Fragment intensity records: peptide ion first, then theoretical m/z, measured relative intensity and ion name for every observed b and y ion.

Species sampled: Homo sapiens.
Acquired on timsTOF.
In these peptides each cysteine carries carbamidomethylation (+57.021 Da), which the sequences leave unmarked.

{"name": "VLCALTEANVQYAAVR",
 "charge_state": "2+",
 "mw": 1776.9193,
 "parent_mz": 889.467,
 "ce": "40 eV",
 "data": [[345.2245,98,"y3"],[373.1904,63,"b3"],[444.2275,62,"b4"],[557.3116,100,"b5"],[579.3250,35,"y5"],[658.3593,56,"b6"],[707.3835,71,"y6"],[787.4019,42,"b7"],[806.4519,29,"y7"],[858.4390,72,"b8"],[920.4948,40,"y8"],[972.4819,61,"b9"],[991.5320,36,"y9"],[1071.5503,22,"b10"],[1120.5746,86,"y10"],[1221.6222,40,"y11"],[1334.7063,41,"y12"]]}

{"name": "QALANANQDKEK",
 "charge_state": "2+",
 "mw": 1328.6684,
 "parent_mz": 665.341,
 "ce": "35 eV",
 "data": [[384.2242,100,"b4"],[647.3359,62,"y5"],[761.3788,70,"y6"],[832.4159,45,"y7"],[946.4589,25,"y8"],[1017.4960,72,"y9"],[1201.6172,36,"y11"]]}

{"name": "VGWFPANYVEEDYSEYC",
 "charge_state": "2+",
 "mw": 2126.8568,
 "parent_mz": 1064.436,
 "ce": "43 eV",
 "data": [[342.1118,86,"y2"],[343.1765,48,"b3"],[471.1544,70,"y3"],[490.2449,100,"b4"],[558.1865,34,"y4"],[587.2977,35,"b5"],[658.3348,41,"b6"],[721.2498,42,"y5"],[772.3777,29,"b7"],[836.2767,38,"y6"],[935.4410,55,"b8"],[965.3193,33,"y7"],[1034.5094,42,"b9"],[1094.3619,30,"y8"],[1163.5520,28,"b10"],[1193.4303,23,"y9"],[1292.5946,42,"b11"],[1356.4937,57,"y10"],[1407.6216,20,"b12"],[1470.5366,27,"y11"],[1570.6849,39,"b13"],[1638.6265,25,"y13"],[1657.7169,35,"b14"]]}

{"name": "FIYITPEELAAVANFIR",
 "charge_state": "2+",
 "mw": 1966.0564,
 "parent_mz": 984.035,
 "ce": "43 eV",
 "data": [[261.1598,25,"b2"],[424.2231,67,"b3"],[537.3071,36,"b4"],[549.3143,35,"y4"],[620.3515,34,"y5"],[638.3548,75,"b5"],[719.4199,44,"y6"],[790.4570,52,"y7"],[861.4941,64,"y8"],[974.5782,26,"y9"],[1177.6140,36,"b10"],[1329.7162,100,"y12"],[1347.7195,57,"b12"],[1430.7638,18,"y13"],[1543.8479,61,"y14"]]}

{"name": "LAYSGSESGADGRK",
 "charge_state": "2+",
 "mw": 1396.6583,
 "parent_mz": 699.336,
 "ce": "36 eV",
 "data": [[348.1918,31,"b3"],[360.2354,80,"y3"],[475.2623,30,"y4"],[603.3209,58,"y6"],[690.3529,100,"y7"],[906.4276,47,"y9"],[963.4490,60,"y10"],[1050.4811,47,"y11"]]}

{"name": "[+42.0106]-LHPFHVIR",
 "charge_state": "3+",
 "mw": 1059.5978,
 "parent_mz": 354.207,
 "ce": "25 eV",
 "data": [[262.6688,100,"y4²⁺"],[288.2030,59,"y2"],[293.1608,62,"b2"],[336.2030,33,"y5²⁺"],[384.7294,68,"y6²⁺"],[387.2714,66,"y3"],[453.2589,26,"y7²⁺"],[524.3303,74,"y4"],[671.3987,56,"y5"],[768.4515,53,"y6"]]}

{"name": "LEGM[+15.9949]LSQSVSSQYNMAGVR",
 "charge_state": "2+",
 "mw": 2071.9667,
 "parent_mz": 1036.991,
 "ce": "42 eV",
 "data": [[331.2088,100,"y3"],[447.1908,64,"b4"],[560.2748,56,"b5"],[647.3069,91,"b6"],[647.3293,60,"y6"],[775.3655,73,"b7"],[810.3927,45,"y7"],[862.3975,48,"b8"],[938.4512,24,"y8"],[961.4659,30,"b9"],[1025.4833,43,"y9"],[1048.4979,37,"b10"],[1112.5153,99,"y10"],[1135.5299,32,"b11"],[1263.5885,62,"b12"],[1298.6157,71,"y12"],[1426.6743,47,"y13"],[1513.7064,47,"y14"]]}

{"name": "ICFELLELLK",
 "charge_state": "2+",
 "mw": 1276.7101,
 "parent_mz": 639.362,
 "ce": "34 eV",
 "data": [[274.1220,100,"b2"],[373.2809,81,"y3"],[421.1904,31,"b3"],[502.3235,80,"y4"],[550.2330,51,"b4"],[615.4076,53,"y5"],[663.3171,26,"b5"],[728.4916,76,"y6"],[776.4011,16,"b6"],[857.5342,68,"y7"],[905.4437,15,"b7"],[1004.6027,85,"y8"],[1018.5278,14,"b8"],[1131.6118,13,"b9"],[1164.6333,44,"y9"]]}

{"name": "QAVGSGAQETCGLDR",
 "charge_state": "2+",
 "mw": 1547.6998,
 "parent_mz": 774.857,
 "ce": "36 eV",
 "data": [[200.1030,30,"b2"],[290.1459,64,"y2"],[299.1714,100,"b3"],[356.1928,80,"b4"],[443.2249,97,"b5"],[460.2514,92,"y4"],[500.2463,60,"b6"],[571.2834,53,"b7"],[620.2820,69,"y5"],[699.3420,31,"b8"],[721.3298,65,"y6"],[850.3723,37,"y7"],[978.4309,56,"y8"],[1089.4629,36,"b11"],[1106.4895,49,"y10"],[1250.5430,85,"y12"],[1349.6115,46,"y13"]]}

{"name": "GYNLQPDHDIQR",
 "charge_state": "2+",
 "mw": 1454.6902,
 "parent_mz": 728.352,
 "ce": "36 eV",
 "data": [[335.1350,99,"b3"],[416.2616,85,"y3"],[448.2191,95,"b4"],[576.2776,38,"b5"],[668.3475,70,"y5"],[783.3744,59,"y6"],[880.4272,100,"y7"],[1008.4857,48,"y8"],[1121.5698,61,"y9"]]}

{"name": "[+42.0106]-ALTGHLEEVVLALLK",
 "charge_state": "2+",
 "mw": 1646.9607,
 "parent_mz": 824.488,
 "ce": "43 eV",
 "data": [[260.1969,43,"y2"],[328.1867,75,"b3"],[373.2809,94,"y3"],[444.3181,39,"y4"],[522.2671,18,"b5"],[557.4021,76,"y5"],[635.3511,50,"b6"],[656.4705,40,"y6"],[764.3937,22,"b7"],[884.5815,100,"y8"],[992.5048,86,"b9"],[1013.6241,22,"y9"],[1091.5731,61,"b10"],[1126.7081,29,"y10"]]}

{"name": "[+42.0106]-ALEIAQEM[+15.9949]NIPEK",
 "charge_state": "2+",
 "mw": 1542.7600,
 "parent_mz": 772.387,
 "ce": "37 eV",
 "data": [[276.1554,34,"y2"],[373.2082,100,"y3"],[486.2922,33,"y4"],[600.3351,27,"y5"],[876.4131,9,"y7"],[944.4393,13,"b8"],[1058.4823,35,"b9"],[1075.5088,17,"y9"],[1171.5664,13,"b10"],[1268.6191,18,"b11"],[1317.6355,40,"y11"],[1397.6617,16,"b12"]]}

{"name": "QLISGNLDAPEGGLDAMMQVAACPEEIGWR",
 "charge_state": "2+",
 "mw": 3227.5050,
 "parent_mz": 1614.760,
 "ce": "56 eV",
 "data": [[361.1983,96,"y2"],[418.2197,26,"y3"],[531.3038,53,"y4"],[726.4145,53,"b7"],[841.4414,40,"b8"],[886.4418,49,"y7"],[1046.4724,100,"y8"],[1117.5095,47,"y9"],[1138.5739,31,"b11"],[1188.5466,30,"y10"],[1195.5953,25,"b12"]]}

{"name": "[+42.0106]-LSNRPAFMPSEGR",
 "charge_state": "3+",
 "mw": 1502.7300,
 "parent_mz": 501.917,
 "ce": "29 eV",
 "data": [[232.1404,21,"y2"],[273.1375,42,"y5²⁺"],[341.1876,38,"b6²⁺"],[361.1830,24,"y3"],[448.2150,44,"y4"],[496.2369,26,"y9²⁺"],[513.2780,33,"b4"],[545.2678,100,"y5"],[574.2875,31,"y10²⁺"],[631.3090,27,"y11²⁺"],[636.8057,27,"b11²⁺"],[674.8250,43,"y12²⁺"],[676.3083,28,"y6"],[681.3679,41,"b6"],[823.3767,20,"y7"],[828.4363,23,"b7"],[894.4138,28,"y8"],[959.4767,16,"b8"],[991.4666,18,"y9"]]}